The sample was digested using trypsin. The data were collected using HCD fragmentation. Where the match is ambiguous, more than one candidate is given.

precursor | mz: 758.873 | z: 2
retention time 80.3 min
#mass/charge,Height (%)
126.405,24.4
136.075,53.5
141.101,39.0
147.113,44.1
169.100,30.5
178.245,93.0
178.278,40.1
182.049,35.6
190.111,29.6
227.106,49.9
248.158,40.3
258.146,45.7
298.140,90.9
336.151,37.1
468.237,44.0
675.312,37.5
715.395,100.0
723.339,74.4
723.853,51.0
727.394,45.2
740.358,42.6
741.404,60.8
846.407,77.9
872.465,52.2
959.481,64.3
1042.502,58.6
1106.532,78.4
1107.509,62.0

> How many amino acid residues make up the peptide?
13 residues long.

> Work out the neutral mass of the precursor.
Mass (neutral) 1515.731 Da, computed as (m/z − 1.00728) × 2.

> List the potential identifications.
APEIM[Oxidation]LSYQGYTK
Assignment confidence: 99%
Close rivals: none in contention

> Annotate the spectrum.
147.113 [y1], 248.158 [y2], 468.237 [y4], 846.407 [y7], 959.481 [y8], 723.339 [y12++], 169.100 [b2], 298.140 [b3], 1106.532 [b10], 740.358 [b7-H2O], 141.101 [a2], 136.075 [Imm-Y]

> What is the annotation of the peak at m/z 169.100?
That peak, m/z 169.100, is b2: the first 2 residues (AP), charge 1+.

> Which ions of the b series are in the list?
b2, b3 and b10.

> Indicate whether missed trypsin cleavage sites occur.
No missed cleavages.